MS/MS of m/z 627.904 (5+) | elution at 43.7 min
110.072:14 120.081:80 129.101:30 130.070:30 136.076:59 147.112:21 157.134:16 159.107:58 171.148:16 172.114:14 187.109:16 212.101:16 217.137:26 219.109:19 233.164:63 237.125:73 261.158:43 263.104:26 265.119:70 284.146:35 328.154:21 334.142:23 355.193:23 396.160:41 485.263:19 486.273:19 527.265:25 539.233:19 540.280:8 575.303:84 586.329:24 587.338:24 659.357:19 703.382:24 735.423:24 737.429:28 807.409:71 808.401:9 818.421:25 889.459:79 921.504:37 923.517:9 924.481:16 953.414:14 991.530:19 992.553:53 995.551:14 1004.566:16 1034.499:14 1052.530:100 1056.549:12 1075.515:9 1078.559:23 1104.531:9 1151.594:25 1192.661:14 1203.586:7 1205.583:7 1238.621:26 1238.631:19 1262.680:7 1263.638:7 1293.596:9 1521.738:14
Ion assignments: 147.112: y1 +K | 575.303: y5 | 818.421: y7 +DK | 889.459: y8 +A | 1052.530: y9 +Y | 1151.594: y10 +V | 1238.631: y11 +S | 265.119: b2 +TY | 396.160: b3 +M | 129.101: y1-H2O | 1034.499: y9-H2O | 237.125: a2 | 334.142: int AFD | 120.081: Imm-F | 136.076: Imm-Y
Assignment: TYMLAFDVNDEKNWGLSVYADKPETTK
Match confidence: probable
Not ruled out: none in contention
PTMs: none
Calculated mass: 3134.4907 Da
Explained intensity: 41%
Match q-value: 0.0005
Protein match: Alpha-1-acid glycoprotein 1 (ORM1, P02763)
Position in protein: 127-153
Species: Homo sapiens

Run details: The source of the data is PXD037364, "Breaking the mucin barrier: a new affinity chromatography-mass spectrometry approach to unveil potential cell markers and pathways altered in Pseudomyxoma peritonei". Organisms in this study: Homo sapiens and Trypanosoma cruzi cruzi. Proteolytic enzyme: trypsin. Instrument = TripleTOF 6600.